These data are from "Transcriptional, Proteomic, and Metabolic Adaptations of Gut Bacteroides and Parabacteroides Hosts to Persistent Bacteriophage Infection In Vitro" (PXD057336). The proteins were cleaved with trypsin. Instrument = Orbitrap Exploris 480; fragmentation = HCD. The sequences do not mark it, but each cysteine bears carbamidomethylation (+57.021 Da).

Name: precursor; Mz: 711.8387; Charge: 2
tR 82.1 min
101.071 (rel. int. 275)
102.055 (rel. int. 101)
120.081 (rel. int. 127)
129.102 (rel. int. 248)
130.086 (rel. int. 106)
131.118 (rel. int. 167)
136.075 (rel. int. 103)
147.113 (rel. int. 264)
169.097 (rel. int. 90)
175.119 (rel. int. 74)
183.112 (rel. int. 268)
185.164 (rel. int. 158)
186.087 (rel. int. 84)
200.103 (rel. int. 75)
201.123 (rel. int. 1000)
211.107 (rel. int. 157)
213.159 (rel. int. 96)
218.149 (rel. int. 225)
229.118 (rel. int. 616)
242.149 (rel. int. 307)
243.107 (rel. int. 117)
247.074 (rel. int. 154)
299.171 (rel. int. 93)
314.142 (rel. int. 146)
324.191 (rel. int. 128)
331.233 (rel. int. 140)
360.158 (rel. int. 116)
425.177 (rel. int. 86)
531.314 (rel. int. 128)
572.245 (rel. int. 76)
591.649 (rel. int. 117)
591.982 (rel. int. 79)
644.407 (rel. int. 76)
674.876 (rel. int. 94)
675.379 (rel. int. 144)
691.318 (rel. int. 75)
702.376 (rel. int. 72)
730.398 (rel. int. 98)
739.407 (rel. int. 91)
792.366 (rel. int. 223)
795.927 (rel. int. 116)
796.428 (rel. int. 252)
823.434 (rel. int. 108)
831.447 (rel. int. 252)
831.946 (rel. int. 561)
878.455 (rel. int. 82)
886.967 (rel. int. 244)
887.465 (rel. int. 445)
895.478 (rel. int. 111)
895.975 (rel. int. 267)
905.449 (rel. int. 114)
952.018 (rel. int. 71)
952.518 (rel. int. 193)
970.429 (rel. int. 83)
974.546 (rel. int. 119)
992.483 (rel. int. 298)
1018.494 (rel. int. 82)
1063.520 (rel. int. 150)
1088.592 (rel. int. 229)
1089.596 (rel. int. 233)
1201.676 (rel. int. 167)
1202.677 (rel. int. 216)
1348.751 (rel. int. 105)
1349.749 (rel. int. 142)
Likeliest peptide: MDLASLTEQVCR, probability 0.90
Modified residues: only the fixed ones
Elemental formula: C57H99N17O21S2
Monoisotopic mass: 1421.6643 Da
Precursor mass error: -1.0 ppm
Organism: Bacteroides intestinalis
Order not fixed by the main ion series: M1-D2, E8-C11
Fragment ions: 101.071 -> immonium Q, 102.055 -> immonium E, 175.119 -> y1, 247.074 -> b2, 360.158 -> b3, 691.318 -> y5, 792.366 -> y6, 905.449 -> y7, 992.483 -> y8, 1063.520 -> y9